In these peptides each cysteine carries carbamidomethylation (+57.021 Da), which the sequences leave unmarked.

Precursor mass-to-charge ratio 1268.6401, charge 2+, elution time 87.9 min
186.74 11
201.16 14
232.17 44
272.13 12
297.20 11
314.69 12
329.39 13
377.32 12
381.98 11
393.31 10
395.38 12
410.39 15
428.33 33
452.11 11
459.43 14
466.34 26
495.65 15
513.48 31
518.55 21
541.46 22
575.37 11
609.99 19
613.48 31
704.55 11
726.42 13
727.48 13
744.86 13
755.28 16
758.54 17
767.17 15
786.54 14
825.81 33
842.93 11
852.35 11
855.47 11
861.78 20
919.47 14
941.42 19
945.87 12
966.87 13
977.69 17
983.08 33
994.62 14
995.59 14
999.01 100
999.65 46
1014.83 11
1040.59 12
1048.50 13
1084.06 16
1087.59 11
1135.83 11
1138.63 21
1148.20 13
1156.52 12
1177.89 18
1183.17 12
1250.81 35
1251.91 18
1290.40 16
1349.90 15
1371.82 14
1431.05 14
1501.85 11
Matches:
  LISAGVPMNQM(+15.99)QPLGQELFAYGR: 0.65
  LISAGVPM(+15.99)NQMQPLGQELFAYGR: 0.30
The fragments leave the site open.
Measured neutral mass: 2535.266 Da
Assignments (first sequence):
* 232.17 = y2+
* 1250.81 = y11+
* 513.48 = a6+
* 613.48 = y5+
* 466.34 = y4+
* 541.46 = b6+
* 1251.91 = y11+ isotope
* 994.62 = b10-NH3+
* 726.42 = y6+
* 395.38 = y3+
* 1040.59 = y9+
* 377.32 = y3-H2O+
* 855.47 = y7+

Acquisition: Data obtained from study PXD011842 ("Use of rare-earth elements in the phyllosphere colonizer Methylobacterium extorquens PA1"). Material from Methylorubrum extorquens PA1 was analysed. Cells lysed in 8 M urea by sonication, reduced with TCEP, alkylated with iodoacetamide, trypsin-digested, C18-desalted; nanoLC on a 50 cm EASY-Spray C18 column, Orbitrap Fusion DDA top-speed with HCD and ion-trap MS2. Conditions of this sample: strain: PA1; material: bacterial cells. The proteins underwent trypsin digestion. Acquisition details: instrument Orbitrap Fusion, fragmentation HCD. The fragment scans are low resolution (about ±0.5 m/z).